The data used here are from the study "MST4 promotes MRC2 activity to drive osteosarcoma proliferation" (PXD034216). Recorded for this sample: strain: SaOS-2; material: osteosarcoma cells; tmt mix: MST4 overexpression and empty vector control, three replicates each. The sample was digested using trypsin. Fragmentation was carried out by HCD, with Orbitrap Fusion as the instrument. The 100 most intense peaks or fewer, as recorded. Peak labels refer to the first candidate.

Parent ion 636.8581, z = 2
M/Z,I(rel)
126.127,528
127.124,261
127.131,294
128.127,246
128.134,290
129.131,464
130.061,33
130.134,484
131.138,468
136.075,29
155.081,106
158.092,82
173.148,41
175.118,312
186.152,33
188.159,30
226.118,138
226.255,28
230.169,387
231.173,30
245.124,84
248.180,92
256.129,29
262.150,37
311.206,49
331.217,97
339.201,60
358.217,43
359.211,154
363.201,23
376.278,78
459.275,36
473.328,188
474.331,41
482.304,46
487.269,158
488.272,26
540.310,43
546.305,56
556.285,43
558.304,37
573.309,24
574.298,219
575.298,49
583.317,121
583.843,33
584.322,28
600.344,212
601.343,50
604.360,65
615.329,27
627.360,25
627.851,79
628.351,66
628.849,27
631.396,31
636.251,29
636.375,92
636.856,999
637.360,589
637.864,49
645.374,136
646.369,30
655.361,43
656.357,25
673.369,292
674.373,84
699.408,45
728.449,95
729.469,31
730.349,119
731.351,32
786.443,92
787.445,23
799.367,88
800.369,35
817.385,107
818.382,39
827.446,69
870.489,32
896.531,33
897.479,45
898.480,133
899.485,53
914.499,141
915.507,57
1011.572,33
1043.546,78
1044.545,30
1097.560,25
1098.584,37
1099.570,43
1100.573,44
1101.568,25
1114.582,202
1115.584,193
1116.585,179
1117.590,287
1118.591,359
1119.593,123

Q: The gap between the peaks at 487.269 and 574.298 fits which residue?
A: The gap is 87.029, which matches serine (S), residue mass 87.032.

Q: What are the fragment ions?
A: 126.127 tag reporter, 127.124 tag reporter, 127.131 tag reporter, 128.127 tag reporter, 128.134 tag reporter, 129.131 tag reporter, 130.134 tag reporter, 131.138 tag reporter, 155.081 PG internal, 158.092 y1-17, 175.118 y1, 226.118 PGA internal, 230.169 tag ion, 231.173 tag ion isotope, 245.124 y2-17, 262.150 y2, 331.217 a1, 339.201 PGAL internal, 359.211 b1, 459.275 a2, 487.269 b2, 488.272 b2 isotope, 546.305 a3, 574.298 b3, 575.298 b3 isotope, 583.317 y6-17, 584.322 y6-17 isotope, 600.344 y6, 601.343 y6 isotope, 627.851 parent-18^2, 628.351 parent-18^2 isotope, 628.849 parent-18^2 2nd isotope, 636.856 parent^2, 637.360 parent^2 isotope, 637.864 parent^2 2nd isotope, 645.374 a4, 655.361 b4-18, 673.369 b4, 674.373 b4 isotope, 699.408 y7, 786.443 y8, 787.445 y8 isotope, 827.446 b6, 870.489 a7, 897.479 y9-17, 898.480 b7, 899.485 b7 isotope, 914.499 y9, 915.507 y9 isotope, 1011.572 b8

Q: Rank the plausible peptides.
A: (tmt)-EQSVPGALSR (near certain)

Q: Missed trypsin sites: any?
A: No missed cleavages.

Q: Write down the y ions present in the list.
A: y1, y2, y6, y7, y8 and y9.

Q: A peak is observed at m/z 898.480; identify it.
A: For m/z 898.480, the assignment is b7: the first 7 residues (EQSVPGA), charge 1+.

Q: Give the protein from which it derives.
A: LIX1-like protein (LIX1L, Q8IVB5), residues 284 to 293.